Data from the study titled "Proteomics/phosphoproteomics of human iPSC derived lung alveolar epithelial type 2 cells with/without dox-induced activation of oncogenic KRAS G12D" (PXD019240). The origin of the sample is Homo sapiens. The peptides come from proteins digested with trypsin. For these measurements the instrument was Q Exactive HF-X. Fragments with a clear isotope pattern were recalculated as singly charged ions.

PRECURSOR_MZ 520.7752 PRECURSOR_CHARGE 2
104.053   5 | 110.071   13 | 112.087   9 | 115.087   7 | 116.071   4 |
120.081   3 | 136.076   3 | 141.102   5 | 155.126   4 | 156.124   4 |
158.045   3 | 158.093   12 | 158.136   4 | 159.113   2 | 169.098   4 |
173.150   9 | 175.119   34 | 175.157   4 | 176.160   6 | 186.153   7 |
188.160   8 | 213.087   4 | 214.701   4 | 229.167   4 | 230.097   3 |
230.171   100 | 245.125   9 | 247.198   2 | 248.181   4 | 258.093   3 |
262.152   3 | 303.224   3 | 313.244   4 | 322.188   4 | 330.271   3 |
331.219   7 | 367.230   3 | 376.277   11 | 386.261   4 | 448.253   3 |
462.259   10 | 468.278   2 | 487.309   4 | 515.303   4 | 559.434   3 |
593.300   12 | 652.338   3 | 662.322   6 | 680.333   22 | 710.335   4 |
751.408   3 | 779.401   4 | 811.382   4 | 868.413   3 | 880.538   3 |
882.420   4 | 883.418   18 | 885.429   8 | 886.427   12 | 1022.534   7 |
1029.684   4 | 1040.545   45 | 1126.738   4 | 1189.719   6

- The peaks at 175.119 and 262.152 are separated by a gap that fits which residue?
  Taking the difference yields 87.033, in agreement with serine (S), residue mass 87.032.

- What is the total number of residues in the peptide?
  A total of 7 residues.

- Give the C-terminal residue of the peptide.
  R, arginine.

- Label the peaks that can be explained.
  104.053 is imm M, 112.087 is imm R-NH3, 158.093 is y1-NH3, 175.119 is y1, 230.171 is tag ion, 245.125 is y2-NH3, 262.152 is y2, 303.224 is a1, 331.219 is b1, 448.253 is y4, 462.259 is b2, 593.300 is b3, 652.338 is a4, 662.322 is b4-H2O, 680.333 is b4, 710.335 is y6, 751.408 is a5, 779.401 is b5, 1040.545 is precursor

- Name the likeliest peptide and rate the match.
  [TMT6plex]-TMMSVSR (0.98)